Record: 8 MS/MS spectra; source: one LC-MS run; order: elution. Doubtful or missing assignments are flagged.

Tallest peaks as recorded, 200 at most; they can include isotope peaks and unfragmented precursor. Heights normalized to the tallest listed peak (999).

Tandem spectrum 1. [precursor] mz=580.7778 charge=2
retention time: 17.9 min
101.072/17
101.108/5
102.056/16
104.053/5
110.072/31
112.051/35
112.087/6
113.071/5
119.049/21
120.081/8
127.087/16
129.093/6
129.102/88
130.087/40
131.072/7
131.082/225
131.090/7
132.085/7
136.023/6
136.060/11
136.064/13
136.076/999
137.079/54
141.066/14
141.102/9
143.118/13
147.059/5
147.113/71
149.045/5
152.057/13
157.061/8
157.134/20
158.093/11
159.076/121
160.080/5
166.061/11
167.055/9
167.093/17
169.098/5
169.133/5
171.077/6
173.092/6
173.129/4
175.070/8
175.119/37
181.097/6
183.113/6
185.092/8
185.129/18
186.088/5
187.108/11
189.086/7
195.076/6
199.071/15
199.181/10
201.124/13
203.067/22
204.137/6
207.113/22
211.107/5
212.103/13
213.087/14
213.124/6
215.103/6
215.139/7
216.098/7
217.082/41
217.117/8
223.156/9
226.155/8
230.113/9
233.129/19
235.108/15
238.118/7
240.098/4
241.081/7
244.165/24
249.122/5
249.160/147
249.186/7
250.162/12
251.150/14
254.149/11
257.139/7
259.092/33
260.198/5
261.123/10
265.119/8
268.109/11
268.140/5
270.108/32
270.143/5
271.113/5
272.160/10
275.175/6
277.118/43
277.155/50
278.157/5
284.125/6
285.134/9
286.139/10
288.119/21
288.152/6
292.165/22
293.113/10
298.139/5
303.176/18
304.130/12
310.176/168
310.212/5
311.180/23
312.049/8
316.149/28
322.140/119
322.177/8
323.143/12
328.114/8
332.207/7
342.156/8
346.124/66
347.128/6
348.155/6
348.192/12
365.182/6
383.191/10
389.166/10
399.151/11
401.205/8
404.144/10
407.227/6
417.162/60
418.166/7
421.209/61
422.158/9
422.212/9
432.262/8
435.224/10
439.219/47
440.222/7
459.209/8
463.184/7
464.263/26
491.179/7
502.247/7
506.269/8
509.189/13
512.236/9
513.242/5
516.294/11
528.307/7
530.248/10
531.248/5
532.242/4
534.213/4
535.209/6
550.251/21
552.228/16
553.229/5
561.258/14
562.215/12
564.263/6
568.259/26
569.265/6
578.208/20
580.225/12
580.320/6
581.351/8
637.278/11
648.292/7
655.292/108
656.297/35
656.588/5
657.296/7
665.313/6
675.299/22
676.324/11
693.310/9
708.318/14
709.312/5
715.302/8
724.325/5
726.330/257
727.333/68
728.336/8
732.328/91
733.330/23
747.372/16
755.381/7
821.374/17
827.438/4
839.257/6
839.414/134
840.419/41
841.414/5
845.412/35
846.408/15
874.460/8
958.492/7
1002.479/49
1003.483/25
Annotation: 101.072: Imm-Q, 102.056: Imm-E, 112.087: Imm-R-NH3, 158.093: y1-NH3, 175.070: a2, 175.119: y1, 203.067: b2, 288.152: a3, 298.139: b3-H2O, 303.176: y2, 316.149: b3, 561.258: y4, 675.299: y5, 715.302: y6-NH3, 732.328: y6, 733.330: y6 M+1, 845.412: y7, 958.492: y8
Suggested sequence: SDLLGNEEQR, 0.75; alternatively other, 0.25
Precursor neutral mass: 1159.541 Da

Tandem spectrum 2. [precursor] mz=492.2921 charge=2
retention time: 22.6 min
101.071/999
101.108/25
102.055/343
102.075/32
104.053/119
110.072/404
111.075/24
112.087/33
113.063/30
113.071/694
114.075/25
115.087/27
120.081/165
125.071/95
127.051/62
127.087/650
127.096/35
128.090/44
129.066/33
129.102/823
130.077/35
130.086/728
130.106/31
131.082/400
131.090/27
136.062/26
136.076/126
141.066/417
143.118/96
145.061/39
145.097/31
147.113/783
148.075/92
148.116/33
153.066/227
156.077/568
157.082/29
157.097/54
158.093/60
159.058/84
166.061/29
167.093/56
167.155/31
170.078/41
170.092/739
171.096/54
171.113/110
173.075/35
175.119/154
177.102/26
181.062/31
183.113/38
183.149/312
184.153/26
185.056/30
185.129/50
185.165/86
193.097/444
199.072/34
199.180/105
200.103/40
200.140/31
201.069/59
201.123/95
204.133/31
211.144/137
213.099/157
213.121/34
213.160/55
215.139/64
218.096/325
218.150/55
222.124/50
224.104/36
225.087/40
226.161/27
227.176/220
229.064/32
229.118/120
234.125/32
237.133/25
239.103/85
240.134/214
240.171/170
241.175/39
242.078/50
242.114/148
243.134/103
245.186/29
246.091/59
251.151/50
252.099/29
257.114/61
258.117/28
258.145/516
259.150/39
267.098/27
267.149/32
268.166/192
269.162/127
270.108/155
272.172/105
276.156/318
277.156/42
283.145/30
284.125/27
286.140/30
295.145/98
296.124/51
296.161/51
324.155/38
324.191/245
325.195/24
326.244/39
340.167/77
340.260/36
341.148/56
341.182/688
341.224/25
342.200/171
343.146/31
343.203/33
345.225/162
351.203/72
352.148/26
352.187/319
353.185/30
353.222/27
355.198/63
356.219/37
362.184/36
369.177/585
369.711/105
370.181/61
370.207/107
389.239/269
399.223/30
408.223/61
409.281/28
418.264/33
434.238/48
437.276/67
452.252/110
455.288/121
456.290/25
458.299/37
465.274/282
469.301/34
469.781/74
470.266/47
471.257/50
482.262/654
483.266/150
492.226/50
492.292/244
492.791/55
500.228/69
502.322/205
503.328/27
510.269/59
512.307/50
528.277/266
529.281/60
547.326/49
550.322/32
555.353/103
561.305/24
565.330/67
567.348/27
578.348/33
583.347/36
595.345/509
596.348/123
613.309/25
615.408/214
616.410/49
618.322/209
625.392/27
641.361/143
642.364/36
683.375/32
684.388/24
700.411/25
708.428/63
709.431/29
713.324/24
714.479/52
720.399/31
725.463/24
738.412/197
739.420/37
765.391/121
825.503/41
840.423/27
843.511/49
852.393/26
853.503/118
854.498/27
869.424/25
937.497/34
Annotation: 101.071: Imm-Q, 101.108: Imm-K, 102.055: Imm-E, 102.075: Imm-Q M+1, 129.102: y1-H2O, 130.086: y1-NH3, 130.106: y1-H2O M+1, 131.090: y1-NH3 M+1, 147.113: y1, 148.116: y1 M+1, 183.113: a2, 193.097: b2-H2O, 258.145: y2-H2O, 259.150: y2-H2O M+1, 276.156: y2, 277.156: y2 M+1, 356.219: int(ILE), 389.239: y3, 482.262: b5, 483.266: b5 M+1, 492.292: parent 2+, 492.791: parent 2+ M+1, 502.322: y4, 503.328: y4 M+1, 555.353: y5-H2O, 567.348: a6, 595.345: b6, 596.348: b6 M+1, 708.428: b7, 709.431: b7 M+1
Suggested sequence: [-17.0265]-QVSIAILEK, 0.30; alternatively other, 0.70
Precursor neutral mass: 982.570 Da

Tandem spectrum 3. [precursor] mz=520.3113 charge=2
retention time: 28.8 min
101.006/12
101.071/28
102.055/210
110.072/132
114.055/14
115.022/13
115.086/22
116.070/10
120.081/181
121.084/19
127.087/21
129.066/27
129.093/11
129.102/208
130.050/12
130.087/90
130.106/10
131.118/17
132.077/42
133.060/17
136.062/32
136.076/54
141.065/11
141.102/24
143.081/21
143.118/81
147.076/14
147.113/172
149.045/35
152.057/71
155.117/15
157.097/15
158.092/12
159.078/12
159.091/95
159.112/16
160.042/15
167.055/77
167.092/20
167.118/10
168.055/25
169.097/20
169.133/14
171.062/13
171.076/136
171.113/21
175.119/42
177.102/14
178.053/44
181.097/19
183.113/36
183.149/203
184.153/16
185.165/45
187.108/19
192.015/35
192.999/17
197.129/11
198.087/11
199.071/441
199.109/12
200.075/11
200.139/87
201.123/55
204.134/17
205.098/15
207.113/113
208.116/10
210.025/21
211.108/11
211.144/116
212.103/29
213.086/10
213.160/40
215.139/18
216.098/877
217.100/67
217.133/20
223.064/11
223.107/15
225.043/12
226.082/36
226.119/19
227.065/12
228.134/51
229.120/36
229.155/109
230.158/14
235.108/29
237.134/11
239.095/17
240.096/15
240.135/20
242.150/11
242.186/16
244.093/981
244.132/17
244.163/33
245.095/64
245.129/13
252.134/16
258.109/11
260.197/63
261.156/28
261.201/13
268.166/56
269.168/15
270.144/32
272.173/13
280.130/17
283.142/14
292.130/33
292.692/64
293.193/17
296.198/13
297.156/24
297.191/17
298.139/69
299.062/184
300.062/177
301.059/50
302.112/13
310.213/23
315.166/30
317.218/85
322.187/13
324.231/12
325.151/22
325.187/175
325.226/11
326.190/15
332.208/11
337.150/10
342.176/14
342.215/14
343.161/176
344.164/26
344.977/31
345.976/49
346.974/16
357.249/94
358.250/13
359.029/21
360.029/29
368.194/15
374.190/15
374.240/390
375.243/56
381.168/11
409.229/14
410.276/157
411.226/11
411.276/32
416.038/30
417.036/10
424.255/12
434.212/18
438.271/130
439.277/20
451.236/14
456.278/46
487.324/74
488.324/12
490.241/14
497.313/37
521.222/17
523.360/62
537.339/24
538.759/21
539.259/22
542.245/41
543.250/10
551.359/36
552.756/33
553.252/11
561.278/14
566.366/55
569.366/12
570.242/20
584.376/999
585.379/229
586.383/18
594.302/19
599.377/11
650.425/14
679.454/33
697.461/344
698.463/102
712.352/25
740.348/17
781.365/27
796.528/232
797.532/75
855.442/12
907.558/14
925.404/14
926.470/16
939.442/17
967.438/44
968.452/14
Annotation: 101.071: Imm-Q, 129.102: y1-H2O, 130.087: y1-NH3, 130.106: y1-H2O M+1, 147.113: y1, 183.149: int(LP-CO), 184.153: int(LP-CO) M+1, 185.165: int(VL-CO), 200.139: int(QV-CO), 211.144: int(LP), 213.160: int(VL), 216.098: a2, 217.100: a2 M+1, 226.082: b2-H2O, 227.065: b2-NH3, 228.134: int(QV), 242.186: y2-H2O, 244.093: b2, 244.163: y4 2+, 245.095: b2 M+1, 260.197: y2, 261.201: y2 M+1, 292.692: y5 2+, 293.193: y5 2+ M+1, 310.213: int(VLP), 315.166: a3, 324.231: int(LPI), 325.151: b3-H2O, 325.187: int(PIN), 326.190: int(PIN) M+1, 343.161: b3, 344.164: b3 M+1, 374.240: y3, 375.243: y3 M+1, 438.271: int(QVLP), 439.277: int(QVLP) M+1, 487.324: y4, 488.324: y4 M+1, 584.376: y5, 585.379: y5 M+1, 586.383: y5 M+2, 697.461: y6, 698.463: y6 M+1, 796.528: y7, 797.532: y7 M+1, 907.558: y8-NH3
Suggested sequence: DQVLPINIK, 0.75; alternatively other, 0.25
Precursor neutral mass: 1038.608 Da

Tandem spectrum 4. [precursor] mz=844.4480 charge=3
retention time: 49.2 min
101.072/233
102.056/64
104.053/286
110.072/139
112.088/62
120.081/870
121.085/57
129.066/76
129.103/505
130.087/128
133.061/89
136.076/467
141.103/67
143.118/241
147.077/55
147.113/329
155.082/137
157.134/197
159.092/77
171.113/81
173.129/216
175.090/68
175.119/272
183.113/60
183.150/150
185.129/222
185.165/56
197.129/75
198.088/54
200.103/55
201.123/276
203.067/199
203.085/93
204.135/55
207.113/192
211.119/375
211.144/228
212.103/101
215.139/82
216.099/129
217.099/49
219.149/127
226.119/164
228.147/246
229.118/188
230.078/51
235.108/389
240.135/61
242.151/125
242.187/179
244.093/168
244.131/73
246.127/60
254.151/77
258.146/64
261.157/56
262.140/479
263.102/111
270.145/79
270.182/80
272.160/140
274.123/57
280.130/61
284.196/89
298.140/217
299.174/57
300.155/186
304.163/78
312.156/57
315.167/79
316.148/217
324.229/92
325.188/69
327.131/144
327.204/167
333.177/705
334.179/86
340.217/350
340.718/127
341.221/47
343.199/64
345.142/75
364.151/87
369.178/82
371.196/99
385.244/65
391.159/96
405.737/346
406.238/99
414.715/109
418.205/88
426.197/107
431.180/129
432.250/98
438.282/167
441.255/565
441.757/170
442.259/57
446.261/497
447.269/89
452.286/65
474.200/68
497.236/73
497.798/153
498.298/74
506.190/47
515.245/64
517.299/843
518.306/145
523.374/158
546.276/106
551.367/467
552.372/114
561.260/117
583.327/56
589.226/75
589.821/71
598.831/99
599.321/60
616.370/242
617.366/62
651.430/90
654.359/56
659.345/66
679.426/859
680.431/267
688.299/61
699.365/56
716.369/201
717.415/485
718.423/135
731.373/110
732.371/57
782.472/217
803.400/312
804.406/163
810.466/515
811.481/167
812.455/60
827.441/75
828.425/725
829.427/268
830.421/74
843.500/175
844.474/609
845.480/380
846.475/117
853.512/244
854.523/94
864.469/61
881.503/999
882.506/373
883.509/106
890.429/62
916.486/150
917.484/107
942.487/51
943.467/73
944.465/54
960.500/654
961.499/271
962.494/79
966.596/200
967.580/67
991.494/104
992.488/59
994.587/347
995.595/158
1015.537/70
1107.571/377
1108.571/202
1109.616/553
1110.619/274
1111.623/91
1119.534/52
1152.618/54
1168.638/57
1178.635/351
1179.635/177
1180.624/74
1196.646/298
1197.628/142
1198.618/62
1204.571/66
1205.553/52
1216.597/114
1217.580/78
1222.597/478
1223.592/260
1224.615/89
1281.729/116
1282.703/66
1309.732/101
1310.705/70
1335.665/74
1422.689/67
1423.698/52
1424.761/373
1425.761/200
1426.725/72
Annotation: 101.072: Imm-Q, 104.053: Imm-M, 112.088: Imm-R-NH3, 120.081: Imm-F, 121.085: Imm-F M+1, 129.103: y1-H2O, 130.087: y1-NH3, 143.118: int(VA-CO), 147.113: y1, 157.134: int(AL-CO), 171.113: int(VA), 173.129: int(SL-CO), 175.090: int(MA-CO), 183.113: int(SL-H2O), 183.150: int(PL-CO), 185.129: int(AL), 201.123: int(SL), 203.067: int(DS), 203.085: int(MA), 211.119: b2-NH3, 211.144: int(PL), 216.099: int(DQ-CO), 228.147: b2, 229.118: int(LD), 235.108: int(DF-CO), 242.151: int(IQ), 244.093: int(DQ), 244.131: y2-H2O, 254.151: int(TVA-H2O), 262.140: y2, 263.102: int(DF), 272.160: int(TVA), 284.196: int(VAL), 300.155: int(ALD), 315.167: y3-H2O, 316.148: y3-NH3, 324.229: int(PLI), 327.131: int(DQT-H2O), 333.177: y3, 334.179: y3 M+1, 340.217: b6 2+, 340.718: b6 2+ M+1, 341.221: b6 2+ M+2, 345.142: int(DQT), 385.244: int(TVAL), 391.159: int(FDQ), 405.737: b7 2+, 406.238: b7 2+ M+1, 431.180: int(DSLD), 432.250: b8-H2O 2+, 438.282: b4, 441.255: b8 2+, 441.757: b8 2+ M+1, 442.259: b8 2+ M+2, 446.261: y4, 447.269: y4 M+1, 452.286: int(PLIQ), 497.798: b9 2+, 498.298: b9 2+ M+1, 506.190: int(DFDQ), 517.299: y5, 518.306: y5 M+1, 523.374: a5, 551.367: b5, 552.372: b5 M+1, 583.327: int(PLIQM), 589.821: b11-H2O 2+, 598.831: b11 2+, 616.370: y6, 651.430: a6, 659.345: y12-H2O 2+, 679.426: b6, 680.431: b6 M+1, 717.415: y7, 718.423: y7 M+1, 782.472: a7, 810.466: b7, 853.512: a8, 881.503: b8, 882.506: b8 M+1, 883.509: b8 M+2, 942.487: y9-H2O, 943.467: y9-NH3, 944.465: y9-NH3 M+1, 960.500: y9, 961.499: y9 M+1, 962.494: y9 M+2, 966.596: a9, 994.587: b9, 995.595: b9 M+1, 1107.571: y10, 1108.571: y10 M+1, 1109.616: b10, 1110.619: b10 M+1, 1111.623: b10 M+2, 1178.635: b11-H2O, 1179.635: b11-H2O M+1, 1196.646: b11, 1222.597: y11, 1223.592: y11 M+1, 1281.729: a12, 1309.732: b12, 1424.761: b13, 1425.761: b13 M+1
Suggested sequence: ARPLIQMALDSLDFDQTVALADK, 0.99
Bond coverage: 19 of 22; Precursor neutral mass: 2530.322 Da

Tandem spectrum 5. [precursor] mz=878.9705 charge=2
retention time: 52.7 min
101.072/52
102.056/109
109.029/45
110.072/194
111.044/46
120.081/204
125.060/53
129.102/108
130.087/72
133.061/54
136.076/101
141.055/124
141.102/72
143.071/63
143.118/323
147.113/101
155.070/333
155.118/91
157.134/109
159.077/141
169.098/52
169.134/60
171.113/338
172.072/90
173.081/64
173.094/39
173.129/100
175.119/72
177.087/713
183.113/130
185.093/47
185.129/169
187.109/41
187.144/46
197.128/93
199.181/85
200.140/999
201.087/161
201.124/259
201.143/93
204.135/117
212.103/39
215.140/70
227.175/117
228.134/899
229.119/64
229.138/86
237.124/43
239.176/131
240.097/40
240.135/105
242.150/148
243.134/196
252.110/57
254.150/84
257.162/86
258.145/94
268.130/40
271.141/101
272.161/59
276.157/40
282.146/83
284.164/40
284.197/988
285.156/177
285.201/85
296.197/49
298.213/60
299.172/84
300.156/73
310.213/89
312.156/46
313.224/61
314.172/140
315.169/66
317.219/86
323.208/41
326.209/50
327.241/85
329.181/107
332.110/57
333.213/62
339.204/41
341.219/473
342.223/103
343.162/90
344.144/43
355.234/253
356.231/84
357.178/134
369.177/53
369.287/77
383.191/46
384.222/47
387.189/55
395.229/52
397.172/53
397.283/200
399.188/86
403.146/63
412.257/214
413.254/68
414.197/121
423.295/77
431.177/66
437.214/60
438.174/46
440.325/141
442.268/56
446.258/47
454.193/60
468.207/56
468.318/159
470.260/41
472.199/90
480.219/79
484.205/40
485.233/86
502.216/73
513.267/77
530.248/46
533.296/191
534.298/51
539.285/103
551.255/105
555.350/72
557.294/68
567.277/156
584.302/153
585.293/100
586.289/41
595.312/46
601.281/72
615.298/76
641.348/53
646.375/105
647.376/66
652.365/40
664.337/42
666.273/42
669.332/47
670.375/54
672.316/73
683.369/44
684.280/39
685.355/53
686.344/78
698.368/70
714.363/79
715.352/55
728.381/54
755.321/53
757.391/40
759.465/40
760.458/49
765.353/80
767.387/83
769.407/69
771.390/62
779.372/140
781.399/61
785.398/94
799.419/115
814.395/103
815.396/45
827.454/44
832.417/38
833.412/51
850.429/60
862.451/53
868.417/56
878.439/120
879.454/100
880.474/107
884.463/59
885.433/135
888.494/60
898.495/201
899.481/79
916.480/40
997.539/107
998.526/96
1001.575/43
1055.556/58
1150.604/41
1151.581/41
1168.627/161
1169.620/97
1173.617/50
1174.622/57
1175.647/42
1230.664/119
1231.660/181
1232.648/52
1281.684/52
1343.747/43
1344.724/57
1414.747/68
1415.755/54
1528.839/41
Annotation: 102.056: Imm-E, 143.118: a2, 159.077: y2-H2O, 171.113: b2, 177.087: y2, 254.150: int(LAS-H2O), 258.145: y3-H2O, 271.141: int(VGN), 272.161: int(LAS), 276.157: y3, 282.146: int(EAV-H2O), 284.197: b3, 285.156: int(GNI), 285.201: b3 M+1, 298.213: int(LLA), 300.156: int(EAV), 314.172: int(IEA), 329.181: y4-H2O, 332.110: int(SDE), 344.144: int(DEV), 357.178: int(NIE), 369.287: a4, 384.222: int(VGNI), 387.189: int(LASD), 397.283: b4, 403.146: int(ASDE), 414.197: int(GNIE), 431.177: int(SDEV), 440.325: a5, 468.318: b5, 555.350: b6, 652.365: b7-H2O, 670.375: b7, 685.355: y7-H2O, 686.344: y7-NH3, 799.419: b8, 898.495: b9, 1150.604: b12-H2O, 1168.627: b12, 1169.620: b12 M+1
Suggested sequence: GLLLASDEVVGNIEAVTG, 0.98
Bond coverage: 11 of 17; Precursor neutral mass: 1755.926 Da

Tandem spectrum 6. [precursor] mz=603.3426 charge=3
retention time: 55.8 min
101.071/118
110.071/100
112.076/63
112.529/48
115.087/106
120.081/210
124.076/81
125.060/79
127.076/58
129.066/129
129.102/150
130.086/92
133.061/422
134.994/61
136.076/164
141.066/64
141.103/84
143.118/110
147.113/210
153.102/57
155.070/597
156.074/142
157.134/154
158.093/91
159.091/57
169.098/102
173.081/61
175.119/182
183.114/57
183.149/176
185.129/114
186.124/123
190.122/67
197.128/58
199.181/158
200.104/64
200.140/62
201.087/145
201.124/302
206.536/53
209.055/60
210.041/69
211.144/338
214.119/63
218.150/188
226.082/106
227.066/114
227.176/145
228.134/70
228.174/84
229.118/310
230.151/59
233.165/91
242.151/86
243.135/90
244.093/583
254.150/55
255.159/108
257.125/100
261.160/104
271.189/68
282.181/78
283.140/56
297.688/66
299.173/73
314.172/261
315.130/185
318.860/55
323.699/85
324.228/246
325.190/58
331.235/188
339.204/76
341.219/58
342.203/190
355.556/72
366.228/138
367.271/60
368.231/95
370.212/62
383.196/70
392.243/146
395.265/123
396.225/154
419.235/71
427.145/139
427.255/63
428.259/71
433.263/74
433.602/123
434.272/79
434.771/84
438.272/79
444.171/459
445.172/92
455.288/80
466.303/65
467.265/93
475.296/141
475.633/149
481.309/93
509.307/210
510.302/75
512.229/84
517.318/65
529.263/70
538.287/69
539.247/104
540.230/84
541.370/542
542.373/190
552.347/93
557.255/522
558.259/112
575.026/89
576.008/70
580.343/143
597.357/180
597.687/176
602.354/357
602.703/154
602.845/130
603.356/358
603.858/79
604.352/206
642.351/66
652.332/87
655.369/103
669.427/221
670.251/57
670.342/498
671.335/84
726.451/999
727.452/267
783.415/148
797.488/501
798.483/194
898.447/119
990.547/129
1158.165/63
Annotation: 101.071: Imm-Q, 129.102: y1-H2O, 130.086: y1-NH3, 147.113: y1, 200.140: y2-H2O, 201.124: y2-NH3, 218.150: y2, 226.082: b2-H2O, 227.066: b2-NH3, 242.151: int(LAG), 244.093: b2, 257.125: int(AGGA), 271.189: y5 2+, 282.181: int(APL), 283.140: int(GGAP), 299.173: int(LAGG), 314.172: int(AEL), 315.130: b3, 324.228: int(PLL), 331.235: y3, 339.204: int(GAPL), 342.203: int(LLD), 395.265: int(APLL), 427.145: b4-NH3, 427.255: int(AELL), 444.171: b4, 445.172: b4 M+1, 455.288: int(LLLD), 529.263: a5, 539.247: b5-H2O, 540.230: b5-NH3, 541.370: y5, 542.373: y5 M+1, 557.255: b5, 558.259: b5 M+1, 652.332: b6-H2O, 669.427: y7, 670.342: b6, 726.451: y8, 727.452: y8 M+1, 783.415: b7, 797.488: y9, 898.447: b8
Suggested sequence: DQAELLLDLAGGAPLLAK, 0.99
Bond coverage: 14 of 17; Precursor neutral mass: 1807.006 Da

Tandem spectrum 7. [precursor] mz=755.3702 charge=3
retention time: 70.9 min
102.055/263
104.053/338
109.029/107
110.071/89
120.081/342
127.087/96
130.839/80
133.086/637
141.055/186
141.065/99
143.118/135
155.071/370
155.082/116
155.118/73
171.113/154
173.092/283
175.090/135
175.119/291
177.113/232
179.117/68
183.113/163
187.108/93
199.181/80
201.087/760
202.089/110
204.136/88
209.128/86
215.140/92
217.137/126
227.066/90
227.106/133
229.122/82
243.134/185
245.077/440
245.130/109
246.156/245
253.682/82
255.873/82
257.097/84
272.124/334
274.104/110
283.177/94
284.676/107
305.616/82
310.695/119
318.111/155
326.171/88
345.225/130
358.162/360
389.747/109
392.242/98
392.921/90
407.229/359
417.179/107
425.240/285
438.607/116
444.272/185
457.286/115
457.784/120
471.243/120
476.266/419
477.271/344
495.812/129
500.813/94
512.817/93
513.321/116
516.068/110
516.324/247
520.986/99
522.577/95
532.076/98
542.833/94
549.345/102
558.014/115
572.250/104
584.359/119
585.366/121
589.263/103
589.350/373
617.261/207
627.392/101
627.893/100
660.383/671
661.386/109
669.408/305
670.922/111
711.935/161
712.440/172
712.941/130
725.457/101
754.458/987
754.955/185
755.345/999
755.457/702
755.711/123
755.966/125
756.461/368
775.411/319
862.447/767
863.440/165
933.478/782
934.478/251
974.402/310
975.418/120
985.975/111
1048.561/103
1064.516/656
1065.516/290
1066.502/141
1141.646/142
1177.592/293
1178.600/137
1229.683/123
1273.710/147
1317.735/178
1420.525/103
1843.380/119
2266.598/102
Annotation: 102.055: Imm-E, 104.053: Imm-M, 173.092: a2, 175.119: y1, 201.087: b2, 202.089: b2 M+1, 246.156: y2, 272.124: b3, 274.104: int(ASD), 318.111: int(AMD), 345.225: y3, 358.162: int(IDE), 417.179: int(AMDV), 471.243: int(IDEI), 476.266: y4, 589.263: a6, 589.350: y5, 617.261: b6, 660.383: y6, 661.386: y6 M+1, 775.411: y7, 862.447: y8, 933.478: y9, 934.478: y9 M+1, 974.402: b9, 1064.516: y10, 1065.516: y10 M+1, 1177.592: y11, 1178.600: y11 M+1
Suggested sequence: AEAMDVIDEIIMASDAIMVAR, 0.99
Bond coverage: 15 of 20; Precursor neutral mass: 2263.089 Da

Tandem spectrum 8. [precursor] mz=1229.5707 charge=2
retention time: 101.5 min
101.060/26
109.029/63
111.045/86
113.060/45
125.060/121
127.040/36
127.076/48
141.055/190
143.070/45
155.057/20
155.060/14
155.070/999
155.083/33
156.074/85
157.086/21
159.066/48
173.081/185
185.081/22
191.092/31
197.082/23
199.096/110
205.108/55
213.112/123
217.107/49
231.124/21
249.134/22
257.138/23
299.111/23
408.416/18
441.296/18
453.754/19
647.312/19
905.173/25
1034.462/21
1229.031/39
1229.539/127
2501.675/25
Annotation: no ion series assigned
Suggested sequence: no reliable match
Precursor neutral mass: 2457.127 Da

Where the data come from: Organism: Methylomonas sp. The study asks why a single-point mutation (L219M) in alanyl-tRNA synthetase raises lactate tolerance in the methanotroph Methylomonas sp. DH-1. Whole-cell proteomes of strains carrying wild-type AlaRS or AlaRS L219M were compared under normal growth and lactate stress. Proteins were subjected to digestion with trypsin. MS instrument: Q Exactive Plus | fragmentation: HCD.